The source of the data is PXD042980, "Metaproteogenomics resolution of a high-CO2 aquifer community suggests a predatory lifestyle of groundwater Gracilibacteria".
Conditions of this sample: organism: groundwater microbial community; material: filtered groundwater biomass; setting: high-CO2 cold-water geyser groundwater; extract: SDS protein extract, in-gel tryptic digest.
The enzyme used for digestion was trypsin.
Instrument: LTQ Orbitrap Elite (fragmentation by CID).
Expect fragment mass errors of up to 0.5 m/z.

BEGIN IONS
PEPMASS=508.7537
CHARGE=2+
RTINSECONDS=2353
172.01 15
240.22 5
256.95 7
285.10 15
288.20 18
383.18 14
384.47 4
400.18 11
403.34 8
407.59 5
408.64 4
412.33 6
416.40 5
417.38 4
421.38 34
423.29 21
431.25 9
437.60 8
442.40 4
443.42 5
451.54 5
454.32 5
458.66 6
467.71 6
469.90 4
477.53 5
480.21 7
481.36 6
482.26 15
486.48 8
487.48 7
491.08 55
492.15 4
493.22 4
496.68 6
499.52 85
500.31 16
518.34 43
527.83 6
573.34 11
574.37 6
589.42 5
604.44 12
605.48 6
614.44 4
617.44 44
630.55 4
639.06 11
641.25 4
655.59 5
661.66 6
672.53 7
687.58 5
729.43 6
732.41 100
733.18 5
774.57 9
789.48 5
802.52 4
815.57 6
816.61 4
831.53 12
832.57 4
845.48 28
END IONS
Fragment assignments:
mz,ion
288.20,y2
403.34,y3
518.34,y4
617.44,y5
732.41,y6
845.48,y7
423.29,y7(2+)
172.01,b2
285.10,b3
400.18,b4
614.44,b6
729.43,b7
383.18,b4-NH3
482.26,b5-NH3
Best candidate: GNIDVDDLR
Confidence in the match: firm, 99%
Other possibilities: none
Modified residues: none; Molecular formula: C41H69N13O17; Calculated monoisotopic mass: 1015.4934 Da; Mass error: -0.6 ppm; Share of listed intensity explained: 42%; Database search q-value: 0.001; Neutral mass: 1015.493 Da; Stretches of unproven order: G1-N2, L8-R9